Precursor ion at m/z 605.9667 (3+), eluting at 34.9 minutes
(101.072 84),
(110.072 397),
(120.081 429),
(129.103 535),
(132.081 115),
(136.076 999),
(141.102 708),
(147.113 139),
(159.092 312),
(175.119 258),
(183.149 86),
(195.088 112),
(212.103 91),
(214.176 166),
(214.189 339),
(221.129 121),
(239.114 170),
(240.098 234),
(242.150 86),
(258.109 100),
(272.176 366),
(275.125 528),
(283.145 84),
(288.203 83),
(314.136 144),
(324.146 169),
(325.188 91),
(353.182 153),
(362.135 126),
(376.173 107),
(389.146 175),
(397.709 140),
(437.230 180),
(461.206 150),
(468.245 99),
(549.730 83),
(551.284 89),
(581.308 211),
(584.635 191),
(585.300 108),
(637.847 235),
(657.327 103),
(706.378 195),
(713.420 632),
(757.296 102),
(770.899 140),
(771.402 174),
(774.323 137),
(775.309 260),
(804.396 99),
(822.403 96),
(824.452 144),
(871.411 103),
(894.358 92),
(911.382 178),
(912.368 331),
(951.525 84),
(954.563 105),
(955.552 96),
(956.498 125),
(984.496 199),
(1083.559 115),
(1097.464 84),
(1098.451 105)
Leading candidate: M(ox)QEHIVC(cam)LTDEIRR (highly likely)
Modifications: oxidation on M1 and carbamidomethylation on C7 | Mass error: +0.8 ppm | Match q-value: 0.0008 | From protein: Centrosomal protein of 97 kDa (CEP97, Q8IW35) | Position in protein: 593-606 | Observed mass: 1814.878 Da | Stretches of unproven order: M1-Q2, V6-R13
What each peak is: y1+ +R (175.119), y9++ (581.308), y10++ +I (637.847), y11++ +H (706.378), y12++ +E (770.899), b2-CH4SO+ (212.103), parent-CH4SO+++ (584.635), Q immonium (101.072), H immonium (110.072), y12++ M+1 (771.402)

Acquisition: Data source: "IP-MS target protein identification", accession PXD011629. Antibody cross-linked to CNBr-activated Sepharose 4B, pull-down from membrane or nuclear extracts; target band excised from Coomassie-stained SDS-PAGE, in-gel digested; LC-MS/MS on Q Exactive or LTQ Orbitrap Velos. Sample conditions: material: SDS-PAGE gel band of immunoprecipitate; treatment: immunoprecipitation with monoclonal antibody; extract: antibody pull-down, in-gel digest. The proteins had been digested by trypsin. Method used for fragmentation: HCD.